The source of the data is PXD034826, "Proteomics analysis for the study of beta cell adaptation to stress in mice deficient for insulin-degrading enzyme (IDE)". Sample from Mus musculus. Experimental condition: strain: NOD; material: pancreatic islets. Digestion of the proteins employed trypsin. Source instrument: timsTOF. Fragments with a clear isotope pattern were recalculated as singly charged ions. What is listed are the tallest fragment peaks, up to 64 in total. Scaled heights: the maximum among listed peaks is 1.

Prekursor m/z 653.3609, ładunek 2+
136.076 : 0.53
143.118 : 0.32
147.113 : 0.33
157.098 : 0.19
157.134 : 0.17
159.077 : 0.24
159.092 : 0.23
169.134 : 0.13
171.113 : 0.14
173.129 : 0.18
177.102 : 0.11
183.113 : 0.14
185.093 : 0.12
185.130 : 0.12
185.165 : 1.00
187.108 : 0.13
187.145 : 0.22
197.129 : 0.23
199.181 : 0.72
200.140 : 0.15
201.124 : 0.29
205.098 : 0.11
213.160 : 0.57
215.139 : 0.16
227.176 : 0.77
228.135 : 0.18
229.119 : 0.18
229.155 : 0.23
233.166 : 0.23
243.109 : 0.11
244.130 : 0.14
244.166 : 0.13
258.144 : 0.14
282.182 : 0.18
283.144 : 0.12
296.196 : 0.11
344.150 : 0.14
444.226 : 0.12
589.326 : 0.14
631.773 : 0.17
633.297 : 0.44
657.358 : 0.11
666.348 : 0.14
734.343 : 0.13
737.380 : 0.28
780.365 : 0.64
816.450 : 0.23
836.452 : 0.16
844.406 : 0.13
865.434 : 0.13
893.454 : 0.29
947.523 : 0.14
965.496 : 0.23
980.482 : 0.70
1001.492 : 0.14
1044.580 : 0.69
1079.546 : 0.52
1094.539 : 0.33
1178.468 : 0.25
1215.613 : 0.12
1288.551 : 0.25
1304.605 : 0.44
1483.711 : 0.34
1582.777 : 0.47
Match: ILVSLFGNGGNSK
Chance of being right: 0.99
Chemical formula: C58H96N16O18; Monoisotopic mass: 1304.7089 Da; Mass error: -1.2 ppm; Matched intensity: 27%; Bond coverage: 6 of 12; Source protein: Pancreatic triacylglycerol lipase (Pnlip, Q6P8U6); Organism: Mus musculus
Explained peaks: {"y1": 147.113, "y7": 633.297, "y8": 780.365, "y9": 893.454, "y10": 980.482, "y11": 1079.546, "b2": 227.176, "y5-H2O": 444.226, "a2": 199.181}